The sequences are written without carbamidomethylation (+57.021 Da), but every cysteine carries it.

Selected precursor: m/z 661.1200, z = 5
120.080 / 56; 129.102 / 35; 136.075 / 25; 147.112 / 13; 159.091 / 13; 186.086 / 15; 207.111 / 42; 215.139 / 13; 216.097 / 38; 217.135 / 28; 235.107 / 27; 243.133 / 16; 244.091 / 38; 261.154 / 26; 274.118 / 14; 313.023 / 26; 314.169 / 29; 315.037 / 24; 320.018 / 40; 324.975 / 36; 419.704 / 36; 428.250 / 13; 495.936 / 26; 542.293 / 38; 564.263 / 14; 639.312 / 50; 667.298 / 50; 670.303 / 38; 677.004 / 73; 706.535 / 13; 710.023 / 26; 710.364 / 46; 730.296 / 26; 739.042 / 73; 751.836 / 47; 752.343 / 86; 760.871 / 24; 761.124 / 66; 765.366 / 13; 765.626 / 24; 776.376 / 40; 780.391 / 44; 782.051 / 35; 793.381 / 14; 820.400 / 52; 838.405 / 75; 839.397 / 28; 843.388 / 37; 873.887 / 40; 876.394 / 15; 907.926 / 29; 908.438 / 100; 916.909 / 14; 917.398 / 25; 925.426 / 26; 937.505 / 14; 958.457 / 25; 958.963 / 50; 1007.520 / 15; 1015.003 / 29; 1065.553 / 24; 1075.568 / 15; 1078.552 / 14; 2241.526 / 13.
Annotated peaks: 147.11: y1 | 261.15: y2 | 542.29: y10++ | 907.93: y16++ | 958.46: y17++ | 639.31: y17+++ | 1015.00: y18++ | 677.00: y18+++ | 710.02: y19+++ | 739.04: y20+++ | 782.05: y21+++ | 244.09: b2 | 730.30: b6 | 843.39: b7 | 129.10: y1-H2O | 1065.55: y10-H2O | 216.10: a2 | 428.25: internal SLLN | 958.96: y17++ isotope
Candidates:
1) NEEKDNLNESVITEEKETDGDHLSSLLNK as its M+1 isotope: very likely, 90%
Mods: none
Elemental formula: C136H222N38O57
Matched intensity: 32%
Cleavages seen: 12 of 28
From protein: Protein kintoun (DNAAF2, Q9NVR5)
Residues: 764-792
Species: Homo sapiens
Residues the ladder does not order: N1-E2, E3-N6, E14-D19, G20-L27

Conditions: Material from Homo sapiens was analysed. Fragmentation: HCD.